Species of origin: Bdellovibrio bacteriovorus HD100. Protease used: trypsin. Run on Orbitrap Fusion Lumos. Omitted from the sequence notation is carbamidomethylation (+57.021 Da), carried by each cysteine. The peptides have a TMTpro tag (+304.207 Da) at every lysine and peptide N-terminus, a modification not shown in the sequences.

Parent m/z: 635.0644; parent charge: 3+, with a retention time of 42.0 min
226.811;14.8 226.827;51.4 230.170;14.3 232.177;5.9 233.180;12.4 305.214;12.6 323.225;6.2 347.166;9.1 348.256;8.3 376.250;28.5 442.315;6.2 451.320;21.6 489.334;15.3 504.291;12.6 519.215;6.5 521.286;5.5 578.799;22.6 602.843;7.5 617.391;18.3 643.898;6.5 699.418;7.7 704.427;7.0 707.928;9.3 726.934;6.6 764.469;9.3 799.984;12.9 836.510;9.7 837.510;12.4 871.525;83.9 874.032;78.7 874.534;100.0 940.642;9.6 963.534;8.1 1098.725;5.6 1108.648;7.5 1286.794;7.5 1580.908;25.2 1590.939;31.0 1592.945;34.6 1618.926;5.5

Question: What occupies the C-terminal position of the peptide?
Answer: K (lysine).

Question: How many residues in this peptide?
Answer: Length: 10 residues.

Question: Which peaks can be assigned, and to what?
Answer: y1 +K at 451.320, y2++ +K at 442.315, y3 +G at 940.642, y5 +SA at 1098.725, y7 +ST at 1286.794, y7++ at 643.898, y8++ +Q at 707.928, y9++ +I at 764.469, b1 +A at 376.250, b2 +I at 489.334, b3 +Q at 617.391, b4 +S at 704.427, b7 +TSA at 963.534, b9++ +GK at 726.934, y8-NH3++ at 699.418, a1 at 348.256, tag ion at 305.214

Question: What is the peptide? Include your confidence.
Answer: AIQSTSAGKK (confident, 99%)

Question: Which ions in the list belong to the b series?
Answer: b1, b2, b3, b4, b7 and b9.

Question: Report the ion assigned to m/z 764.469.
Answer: Identity of m/z 764.469: y9++ - the last 9 residues (IQSTSAGKK), charge 2+.

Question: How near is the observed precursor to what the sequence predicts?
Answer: The calculated m/z comes out at 635.0646, for an error of -0.3 ppm.